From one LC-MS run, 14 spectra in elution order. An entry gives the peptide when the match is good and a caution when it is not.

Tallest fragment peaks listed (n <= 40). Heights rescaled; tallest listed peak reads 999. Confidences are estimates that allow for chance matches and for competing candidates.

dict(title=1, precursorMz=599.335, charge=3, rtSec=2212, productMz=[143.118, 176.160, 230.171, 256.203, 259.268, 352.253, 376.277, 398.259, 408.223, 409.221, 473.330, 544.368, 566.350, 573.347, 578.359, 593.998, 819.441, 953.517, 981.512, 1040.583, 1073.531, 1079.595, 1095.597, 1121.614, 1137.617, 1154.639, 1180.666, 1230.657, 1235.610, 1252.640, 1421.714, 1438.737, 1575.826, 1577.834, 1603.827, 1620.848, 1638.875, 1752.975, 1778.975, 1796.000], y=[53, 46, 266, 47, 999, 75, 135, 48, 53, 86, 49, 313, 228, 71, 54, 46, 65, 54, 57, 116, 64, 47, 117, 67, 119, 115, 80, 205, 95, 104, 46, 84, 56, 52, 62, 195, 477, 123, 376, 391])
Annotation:
376.277	y1
544.368	y3
573.347	b3
981.512	b7
1137.617	b8
1252.640	b9
1235.610	b9-NH3
953.517	a7
1796.000	precursor
230.171	cleaved tag
ID: [TMT6plex]-TIEVSAERDPAK[TMT6plex] with a sodium ion in place of a proton (+21.982 Da) (unlocalised)
ID confidence: 0.40

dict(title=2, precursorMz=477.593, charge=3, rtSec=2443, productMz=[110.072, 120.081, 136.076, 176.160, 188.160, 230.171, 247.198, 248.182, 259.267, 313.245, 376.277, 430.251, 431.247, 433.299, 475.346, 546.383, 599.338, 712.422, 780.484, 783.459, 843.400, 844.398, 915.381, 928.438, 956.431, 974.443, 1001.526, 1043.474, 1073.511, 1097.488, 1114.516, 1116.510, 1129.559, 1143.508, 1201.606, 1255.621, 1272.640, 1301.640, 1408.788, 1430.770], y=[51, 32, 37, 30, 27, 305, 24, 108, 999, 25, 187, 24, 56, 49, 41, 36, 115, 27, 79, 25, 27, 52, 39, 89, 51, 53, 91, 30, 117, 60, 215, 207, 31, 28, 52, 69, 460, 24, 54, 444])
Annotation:
376.277	y1
475.346	y2
1001.526	y7
430.251	b2
956.431	b7
928.438	a7
1430.770	precursor
120.081	immonium F
230.171	cleaved tag
ID: [TMT6plex]-AEGFGNEVK[TMT6plex] + a sodium ion in place of a proton (+21.982 Da) (site open)
ID confidence: 0.35

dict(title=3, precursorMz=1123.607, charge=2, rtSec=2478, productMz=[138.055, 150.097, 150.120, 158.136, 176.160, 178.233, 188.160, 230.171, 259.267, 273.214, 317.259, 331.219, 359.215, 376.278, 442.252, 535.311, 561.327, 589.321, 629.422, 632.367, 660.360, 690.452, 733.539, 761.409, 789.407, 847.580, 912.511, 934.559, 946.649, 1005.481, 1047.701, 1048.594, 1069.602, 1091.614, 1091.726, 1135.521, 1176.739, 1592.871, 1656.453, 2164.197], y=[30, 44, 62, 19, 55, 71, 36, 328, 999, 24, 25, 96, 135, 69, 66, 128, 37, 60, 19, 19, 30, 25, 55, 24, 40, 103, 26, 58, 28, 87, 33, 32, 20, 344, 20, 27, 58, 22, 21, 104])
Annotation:
376.278	y1
733.539	y2
847.580	y3
946.649	y4
1047.701	y5
1176.739	y6
359.215	b1
442.252	b2-CH4SO
589.321	b3-CH4SO
660.360	b4-CH4SO
789.407	b5-CH4SO
1005.481	b7-CH4SO
331.219	a1
230.171	cleaved tag
ID: [TMT6plex]-EM[Oxidation]FAETDETVNK[TMT6plex]K[TMT6plex] picked at isotope +1
ID confidence: 0.99

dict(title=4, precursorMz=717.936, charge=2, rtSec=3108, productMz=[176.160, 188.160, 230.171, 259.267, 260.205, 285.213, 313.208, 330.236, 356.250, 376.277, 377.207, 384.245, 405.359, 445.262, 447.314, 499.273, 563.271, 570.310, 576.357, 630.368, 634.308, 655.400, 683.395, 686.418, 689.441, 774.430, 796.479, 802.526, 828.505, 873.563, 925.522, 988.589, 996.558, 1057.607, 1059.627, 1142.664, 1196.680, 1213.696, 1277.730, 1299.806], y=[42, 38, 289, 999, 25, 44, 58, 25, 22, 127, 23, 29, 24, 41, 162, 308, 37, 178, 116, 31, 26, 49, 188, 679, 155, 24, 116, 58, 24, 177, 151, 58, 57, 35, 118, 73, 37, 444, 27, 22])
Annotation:
376.277	y1
230.171	cleaved tag
ID: [TMT6plex]-VETVDATLK[TMT6plex] picked at isotope +1
ID confidence: 0.35

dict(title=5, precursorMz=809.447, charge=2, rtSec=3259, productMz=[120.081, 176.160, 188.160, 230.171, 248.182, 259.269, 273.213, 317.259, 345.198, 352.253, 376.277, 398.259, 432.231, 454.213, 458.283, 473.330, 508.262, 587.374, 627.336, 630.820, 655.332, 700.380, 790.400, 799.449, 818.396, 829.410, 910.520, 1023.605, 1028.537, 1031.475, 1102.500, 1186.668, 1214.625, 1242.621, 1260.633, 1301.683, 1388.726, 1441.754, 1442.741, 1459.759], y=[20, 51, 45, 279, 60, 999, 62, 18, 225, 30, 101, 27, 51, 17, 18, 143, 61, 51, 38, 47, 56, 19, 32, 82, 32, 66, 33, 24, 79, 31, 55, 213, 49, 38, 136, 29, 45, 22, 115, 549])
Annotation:
376.277	y1
910.520	y6
1023.605	y7
1186.668	y8
432.231	b2
1242.621	b9
1214.625	a9
230.171	cleaved tag
ID: [TMT6plex]-SDYIALQAEK[TMT6plex] and a sodium ion in place of a proton (+21.982 Da), position not fixed by the fragments
ID confidence: 0.40

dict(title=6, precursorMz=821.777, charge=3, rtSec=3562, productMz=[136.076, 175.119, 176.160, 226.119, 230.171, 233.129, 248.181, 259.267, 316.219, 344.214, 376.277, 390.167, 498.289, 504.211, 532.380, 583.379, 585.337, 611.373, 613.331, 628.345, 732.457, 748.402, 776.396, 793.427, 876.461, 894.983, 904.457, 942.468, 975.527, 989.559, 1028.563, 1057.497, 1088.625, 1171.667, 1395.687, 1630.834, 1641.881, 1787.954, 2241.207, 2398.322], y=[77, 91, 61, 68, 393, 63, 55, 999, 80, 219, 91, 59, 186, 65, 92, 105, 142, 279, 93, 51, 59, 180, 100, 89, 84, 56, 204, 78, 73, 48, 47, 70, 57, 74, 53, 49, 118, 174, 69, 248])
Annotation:
175.119	y1
532.380	y2
732.457	y4
989.559	y6
1088.625	y7
344.214	b1
498.289	b3
611.373	b4
1171.667	y8-CH4SO
1787.954	y13-CH4SO
316.219	a1
583.379	a4
390.167	PYE internal
504.211	PYEN internal
136.076	immonium Y
230.171	cleaved tag
ID: [TMT6plex]-NPGIPYENIM[Oxidation]VQEAEK[TMT6plex]R picked at isotope +1
ID confidence: 0.98

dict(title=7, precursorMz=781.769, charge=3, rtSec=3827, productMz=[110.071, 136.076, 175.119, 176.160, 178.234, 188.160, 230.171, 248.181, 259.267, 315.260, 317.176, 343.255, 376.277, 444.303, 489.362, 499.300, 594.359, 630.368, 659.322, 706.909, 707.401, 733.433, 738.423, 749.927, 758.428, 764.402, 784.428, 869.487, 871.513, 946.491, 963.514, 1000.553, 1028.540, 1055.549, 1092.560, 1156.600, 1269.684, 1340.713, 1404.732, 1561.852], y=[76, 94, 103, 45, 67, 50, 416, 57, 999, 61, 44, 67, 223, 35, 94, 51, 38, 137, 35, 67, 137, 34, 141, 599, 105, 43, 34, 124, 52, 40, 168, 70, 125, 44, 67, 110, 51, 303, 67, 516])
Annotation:
376.277	y1
489.362	y2
733.433	y4
594.359	b3
1028.540	b7
110.071	immonium H
136.076	immonium Y
230.171	cleaved tag
ID: [TMT6plex]-HQVVGYDVNQAAVDELK[TMT6plex]
ID confidence: 0.65

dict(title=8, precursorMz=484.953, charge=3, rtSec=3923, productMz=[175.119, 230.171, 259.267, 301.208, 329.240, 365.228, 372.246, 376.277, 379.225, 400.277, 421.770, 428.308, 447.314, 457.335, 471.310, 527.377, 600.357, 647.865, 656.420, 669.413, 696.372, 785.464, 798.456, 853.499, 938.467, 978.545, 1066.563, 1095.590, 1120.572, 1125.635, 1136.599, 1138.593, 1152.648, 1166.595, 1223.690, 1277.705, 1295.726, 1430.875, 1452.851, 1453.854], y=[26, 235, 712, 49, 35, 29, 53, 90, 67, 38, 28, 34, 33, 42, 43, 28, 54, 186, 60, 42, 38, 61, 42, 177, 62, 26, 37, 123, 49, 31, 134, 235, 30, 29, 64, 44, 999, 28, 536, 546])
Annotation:
376.277	y1
447.314	y2
853.499	y6
1152.648	y9
301.208	b1
400.277	b2
471.310	b3
600.357	b4
1452.851	precursor
230.171	cleaved tag
1453.854	precursor 13C
ID: [TMT6plex]-AVAEALAEAK[TMT6plex] + a sodium ion in place of a proton (+21.982 Da) (site open)
ID confidence: 0.40

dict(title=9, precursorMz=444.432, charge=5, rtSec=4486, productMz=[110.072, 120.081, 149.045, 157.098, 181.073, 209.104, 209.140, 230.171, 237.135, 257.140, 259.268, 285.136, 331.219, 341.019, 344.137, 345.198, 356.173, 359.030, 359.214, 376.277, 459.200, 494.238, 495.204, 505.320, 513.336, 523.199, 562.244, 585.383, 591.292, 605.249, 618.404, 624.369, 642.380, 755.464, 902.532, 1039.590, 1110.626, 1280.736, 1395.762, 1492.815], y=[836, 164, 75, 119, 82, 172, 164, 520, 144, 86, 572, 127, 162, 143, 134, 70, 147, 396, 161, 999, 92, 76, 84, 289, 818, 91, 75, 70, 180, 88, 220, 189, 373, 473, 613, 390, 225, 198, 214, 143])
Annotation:
376.277	y1
513.336	y2
642.380	y3
755.464	y4
902.532	y5
1039.590	y6
1110.626	y7
1280.736	y9
1395.762	y10
1492.815	y11
624.369	y3-H2O
209.104	AH internal
209.140	VH-CO internal
237.135	VH internal
257.140	HF-CO internal
285.136	HF internal
356.173	AHF internal
591.292	PDGIAH internal
110.072	immonium H
120.081	immonium F
230.171	cleaved tag
ID: NEM[Oxidation]VHVPDGIAHFLEHK[TMT6plex]
ID confidence: 0.98

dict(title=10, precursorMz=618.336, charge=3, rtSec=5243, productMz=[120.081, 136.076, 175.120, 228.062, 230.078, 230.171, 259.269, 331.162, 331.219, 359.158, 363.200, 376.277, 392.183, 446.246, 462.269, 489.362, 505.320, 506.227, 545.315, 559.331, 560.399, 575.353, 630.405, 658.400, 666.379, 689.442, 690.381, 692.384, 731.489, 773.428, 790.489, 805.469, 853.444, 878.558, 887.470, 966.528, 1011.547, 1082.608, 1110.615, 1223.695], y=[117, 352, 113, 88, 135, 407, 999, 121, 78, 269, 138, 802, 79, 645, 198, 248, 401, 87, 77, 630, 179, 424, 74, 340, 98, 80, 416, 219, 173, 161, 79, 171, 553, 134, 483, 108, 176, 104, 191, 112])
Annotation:
175.120	y1
363.200	y3
462.269	y4
575.353	y5
690.381	y6
853.444	y7
966.528	y8
331.219	b1
446.246	b2
559.331	b3
658.400	b4
773.428	b5
887.470	b6
630.405	a4
230.078	N[Deamidated]N internal
392.183	IYD internal
506.227	N[Deamidated]NIY internal
136.076	immonium Y
230.171	cleaved tag
ID: [TMT6plex]-TN[Deamidated]LVN[Deamidated]NIYDLVSTR
ID confidence: 0.95

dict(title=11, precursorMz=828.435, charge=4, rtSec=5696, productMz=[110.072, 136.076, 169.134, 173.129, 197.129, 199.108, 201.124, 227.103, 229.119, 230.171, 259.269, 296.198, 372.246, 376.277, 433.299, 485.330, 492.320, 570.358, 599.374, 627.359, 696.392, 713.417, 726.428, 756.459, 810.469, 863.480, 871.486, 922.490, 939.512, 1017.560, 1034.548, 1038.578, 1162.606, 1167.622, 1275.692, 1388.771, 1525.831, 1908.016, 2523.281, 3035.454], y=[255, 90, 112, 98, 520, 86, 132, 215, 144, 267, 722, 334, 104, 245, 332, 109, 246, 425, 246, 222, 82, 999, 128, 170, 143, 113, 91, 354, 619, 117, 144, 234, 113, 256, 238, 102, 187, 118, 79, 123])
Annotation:
376.277	y1
433.299	y2
570.358	y3
756.459	y5
871.486	y6
1034.548	y7
1162.606	y8
1275.692	y9
1388.771	y10
1525.831	y11
110.072	immonium H
136.076	immonium Y
230.171	cleaved tag
ID: [TMT6plex]-EVVAVNDLTDANMLAHLLQYDSVHGK[TMT6plex]
ID confidence: 0.90

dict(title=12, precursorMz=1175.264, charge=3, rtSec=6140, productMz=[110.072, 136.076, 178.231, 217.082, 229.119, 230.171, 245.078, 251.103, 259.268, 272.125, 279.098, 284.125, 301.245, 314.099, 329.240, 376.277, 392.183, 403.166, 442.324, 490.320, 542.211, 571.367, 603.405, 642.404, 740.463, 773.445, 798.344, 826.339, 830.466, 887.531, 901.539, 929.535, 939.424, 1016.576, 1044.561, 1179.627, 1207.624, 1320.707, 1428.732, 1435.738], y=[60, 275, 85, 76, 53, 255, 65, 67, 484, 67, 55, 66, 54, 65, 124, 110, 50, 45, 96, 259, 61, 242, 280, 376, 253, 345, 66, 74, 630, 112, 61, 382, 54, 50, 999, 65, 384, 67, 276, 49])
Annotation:
376.277	y1
490.320	y2
603.405	y3
740.463	y4
887.531	y5
1016.576	y6
1428.732	y10
329.240	b1
442.324	b2
571.367	b3
642.404	b4
773.445	b5
830.466	b6
929.535	b7
1044.561	b8
1207.624	b9
1320.707	b10
1435.738	b11
301.245	a1
901.539	a7
1179.627	a9
217.082	ES internal
229.119	ID internal
245.078	DE internal
251.103	DY-CO internal
272.125	GVD internal
279.098	DY internal
284.125	PAD internal
392.183	DYI internal
403.166	MGVD internal
542.211	PADEE internal
110.072	immonium H
136.076	immonium Y
230.171	cleaved tag
ID: [TMT6plex]-VLEAMGVDYIDESEVLTPADEEFHLNK[TMT6plex] picked at isotope +2
ID confidence: 0.99

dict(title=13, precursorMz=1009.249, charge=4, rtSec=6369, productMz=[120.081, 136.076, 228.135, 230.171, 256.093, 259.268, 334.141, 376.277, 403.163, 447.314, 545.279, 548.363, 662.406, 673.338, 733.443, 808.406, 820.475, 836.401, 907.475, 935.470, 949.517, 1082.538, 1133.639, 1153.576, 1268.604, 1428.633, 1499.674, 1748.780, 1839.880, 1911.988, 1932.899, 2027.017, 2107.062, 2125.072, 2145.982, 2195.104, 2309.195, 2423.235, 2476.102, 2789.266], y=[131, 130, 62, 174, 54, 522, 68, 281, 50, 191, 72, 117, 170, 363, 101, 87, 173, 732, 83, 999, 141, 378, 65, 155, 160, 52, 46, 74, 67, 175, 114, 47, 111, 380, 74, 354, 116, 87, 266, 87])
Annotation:
376.277	y1
447.314	y2
548.363	y3
662.406	y4
733.443	y5
820.475	y6
949.517	y7
1133.639	y9
1911.988	y16
2027.017	y17
2195.104	y19
545.279	b3
673.338	b4
836.401	b5
935.470	b6
1082.538	b7
1153.576	b8
1268.604	b9
1428.633	b10
1499.674	b11
1839.880	b14
808.406	a5
907.475	a6
228.135	IN internal
334.141	FAD internal
120.081	immonium F
136.076	immonium Y
230.171	cleaved tag
ID: [TMT6plex]-GEEQYVFADC[Carbamidomethyl]AINIAPDSQDLAEIAIESANTAK[TMT6plex] plus a sodium ion in place of a proton (+21.982 Da), site not determined
ID confidence: 0.90

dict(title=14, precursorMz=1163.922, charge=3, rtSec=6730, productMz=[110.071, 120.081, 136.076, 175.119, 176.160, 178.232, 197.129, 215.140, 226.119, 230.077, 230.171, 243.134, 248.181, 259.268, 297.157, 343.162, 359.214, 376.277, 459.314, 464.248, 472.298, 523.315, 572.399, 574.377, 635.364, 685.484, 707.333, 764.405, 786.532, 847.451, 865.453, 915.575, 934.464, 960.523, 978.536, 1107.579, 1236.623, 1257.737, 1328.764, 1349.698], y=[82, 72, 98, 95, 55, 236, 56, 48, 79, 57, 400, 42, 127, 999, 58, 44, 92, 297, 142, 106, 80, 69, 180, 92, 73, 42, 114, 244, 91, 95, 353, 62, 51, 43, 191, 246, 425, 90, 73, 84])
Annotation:
376.277	y1
523.315	y2
359.214	b1
472.298	b2
635.364	b3
764.405	b4
865.453	b5
978.536	b6
1107.579	b7
1236.623	b8
1349.698	b9
459.314	y2-CH4SO
572.399	y3-CH4SO
685.484	y4-CH4SO
786.532	y5-CH4SO
915.575	y6-CH4SO
1328.764	y10-CH4SO
960.523	b6-H2O
197.129	TL-H2O internal
215.140	TL internal
230.077	N[Deamidated]N internal
243.134	LE internal
343.162	N[Deamidated]NL internal
136.076	immonium Y
230.171	cleaved tag
ID: [TMT6plex]-EIYETLEEIADSC[Carbamidomethyl]QSVAN[Deamidated]NLETIIM[Oxidation]K[TMT6plex] picked at isotope +1
ID confidence: 0.65
Runners-up: [TMT6plex]-EIYETLEEIADSC[Carbamidomethyl]Q[Deamidated]SVANNLETIIM[Oxidation]K[TMT6plex] picked at isotope +1, probability 0.20

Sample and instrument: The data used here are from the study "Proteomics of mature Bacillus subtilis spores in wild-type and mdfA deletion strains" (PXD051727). Origin (species): Bacillus subtilis PY79. Conditions of this sample: strain: PY79; material: mature spores; extract: high pH reversed-phase peptide fraction; fraction: 3. Digestion was done with trypsin. Instrument: Orbitrap Fusion.